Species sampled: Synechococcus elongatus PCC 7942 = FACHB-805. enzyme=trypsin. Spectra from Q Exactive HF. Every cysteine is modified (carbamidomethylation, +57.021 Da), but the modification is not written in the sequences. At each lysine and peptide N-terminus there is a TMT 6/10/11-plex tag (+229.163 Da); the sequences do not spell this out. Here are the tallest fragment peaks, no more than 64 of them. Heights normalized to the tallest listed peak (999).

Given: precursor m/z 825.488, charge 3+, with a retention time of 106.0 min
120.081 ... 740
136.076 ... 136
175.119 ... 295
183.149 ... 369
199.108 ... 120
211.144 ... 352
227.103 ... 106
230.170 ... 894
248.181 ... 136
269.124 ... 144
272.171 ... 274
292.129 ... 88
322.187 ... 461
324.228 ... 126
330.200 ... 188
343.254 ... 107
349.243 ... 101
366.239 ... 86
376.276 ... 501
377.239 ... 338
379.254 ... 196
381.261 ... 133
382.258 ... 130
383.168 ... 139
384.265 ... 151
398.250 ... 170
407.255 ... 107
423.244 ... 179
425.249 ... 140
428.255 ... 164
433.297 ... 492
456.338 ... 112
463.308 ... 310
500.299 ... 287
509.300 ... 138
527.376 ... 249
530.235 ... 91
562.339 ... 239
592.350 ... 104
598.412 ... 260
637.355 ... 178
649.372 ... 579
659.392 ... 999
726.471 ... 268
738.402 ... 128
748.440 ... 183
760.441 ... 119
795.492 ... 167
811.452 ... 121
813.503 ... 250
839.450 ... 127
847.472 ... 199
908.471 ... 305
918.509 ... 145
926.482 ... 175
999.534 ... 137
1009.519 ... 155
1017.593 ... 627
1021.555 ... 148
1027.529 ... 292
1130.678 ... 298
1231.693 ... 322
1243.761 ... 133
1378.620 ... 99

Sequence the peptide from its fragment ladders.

The uncharged mass of the precursor at m/z 825.488 (3+) is 2473.442 Da.

Stepping through the y ions from the C-terminus, beginning from water plus a proton (19.018):
y1 376.276: +357.258 = K(+229.16)
y2 463.308: +87.032 = S
y3 592.350: +129.042 = E
y4 649.372: +57.022 = G
y5 748.440: +99.068 = V
y6 908.471: +160.031 = C(+57.02)
y7 1021.555: +113.084 = L/I
y9 1231.693: +210.138 = possibly L/I + P (order not shown)
Remaining mass between the last y ion and MH+: 1242.76 = unidentified residues

In the b series, reading runs from the N-terminus and begins at a proton (1.007):
b1 343.254: +342.247 = L/I with the terminal +229.16
b2 456.338: +113.084 = L/I
b3 527.376: +71.038 = A
b4 598.412: +71.036 = A
b5 726.471: +128.059 = Q
b6 813.503: +87.032 = S
b8 1017.593: +204.090 = possibly F + G (order not shown)
b9 1130.678: +113.085 = L/I
b10 1243.761: +113.083 = L/I

So far the sequence reads LLAAQS[204.090 Da]LL[210.138 Da]LCVGESK, with masses in place of the unread parts. I and L are not distinguished.

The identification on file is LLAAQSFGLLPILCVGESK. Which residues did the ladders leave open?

204.090 = FG (calculated 204.090)
210.138 = PI (calculated 210.137)
The whole peptide comes to 2473.438 Da, against 2473.442 measured.

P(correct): 99%
Annotated peaks:
| m/z | ion |
|---|---|
| 230.17 | cleaved tag |
| 120.08 | immonium F |
| 1017.59 | b8+ |
| 649.37 | y4+ |
| 376.28 | y1+ |
| 1231.69 | y9+ |
| 463.31 | y2+ |
| 908.47 | y6+ |
| 1130.68 | b9+ |
| 726.47 | b5+ |
| 598.41 | b4+ |
| 813.50 | b6+ |
| 527.38 | b3+ |
| 748.44 | y5+ |
| 795.49 | b6-H2O+ |
| 1021.56 | y7+ |
| 1243.76 | b10+ |
| 324.23 | int LLP |
| 456.34 | b2+ |
| 343.25 | b1+ |
| 592.35 | y3+ |
| 292.13 | int SFG |
Another precursor seems to contribute: FPYTTSTPGNNFASTPEGK (3+), giving y2+ 433.30, y3+ 562.34, b3+ 637.36, y4+ 659.39, b4+ 738.40, y5+ 760.44, b5+ 839.45, y6+ 847.47, y7+ 918.51, b6+ 926.48, b7+ 1027.53